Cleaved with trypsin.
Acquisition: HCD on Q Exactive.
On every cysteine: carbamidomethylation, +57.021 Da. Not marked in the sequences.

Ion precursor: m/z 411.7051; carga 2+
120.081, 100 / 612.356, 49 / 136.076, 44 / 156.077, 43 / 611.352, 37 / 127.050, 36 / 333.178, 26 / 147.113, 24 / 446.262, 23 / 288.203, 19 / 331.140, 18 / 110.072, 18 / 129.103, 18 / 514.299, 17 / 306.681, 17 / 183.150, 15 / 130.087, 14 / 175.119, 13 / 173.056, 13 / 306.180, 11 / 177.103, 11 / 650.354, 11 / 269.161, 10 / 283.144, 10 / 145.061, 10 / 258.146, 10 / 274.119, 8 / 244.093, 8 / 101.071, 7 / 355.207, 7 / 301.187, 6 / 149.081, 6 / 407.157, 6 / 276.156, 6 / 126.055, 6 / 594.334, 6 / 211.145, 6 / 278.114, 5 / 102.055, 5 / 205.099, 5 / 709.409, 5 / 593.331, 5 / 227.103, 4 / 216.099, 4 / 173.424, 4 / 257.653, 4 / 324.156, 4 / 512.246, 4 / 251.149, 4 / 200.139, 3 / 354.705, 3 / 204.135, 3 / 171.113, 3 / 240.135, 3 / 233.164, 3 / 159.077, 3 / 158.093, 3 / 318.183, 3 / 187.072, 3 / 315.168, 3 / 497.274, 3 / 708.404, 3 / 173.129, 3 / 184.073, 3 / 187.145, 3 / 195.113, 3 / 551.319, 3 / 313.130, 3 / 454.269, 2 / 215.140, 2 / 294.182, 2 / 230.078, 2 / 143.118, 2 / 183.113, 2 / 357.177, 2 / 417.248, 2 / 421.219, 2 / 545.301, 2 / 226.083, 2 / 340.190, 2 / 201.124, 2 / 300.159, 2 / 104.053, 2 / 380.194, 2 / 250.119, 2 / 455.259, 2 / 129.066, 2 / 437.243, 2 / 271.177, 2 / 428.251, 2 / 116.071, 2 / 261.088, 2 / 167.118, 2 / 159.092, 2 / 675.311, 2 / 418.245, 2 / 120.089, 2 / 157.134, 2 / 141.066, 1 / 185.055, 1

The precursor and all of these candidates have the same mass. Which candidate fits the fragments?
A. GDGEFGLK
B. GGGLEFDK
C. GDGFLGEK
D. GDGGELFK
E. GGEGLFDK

The peptide is GDGFLGEK (C). The b and y ions that match come to 5 for A, 1 for B, 8 for C, 6 for D and 2 for E.

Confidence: high, 99%
Fragment ions:
E immonium: 102.055
F immonium: 120.081
y1-H2O: 129.103
y1-NH3: 130.087
a2: 145.061
y1: 147.113
b2: 173.056
b3: 230.078
y2-H2O: 258.146
y2: 276.156
int. LGE: 300.159
y3-H2O: 315.168
int. GFL: 318.183
y3: 333.178
y4-H2O: 428.251
y4: 446.262
y5: 593.331
y6: 650.354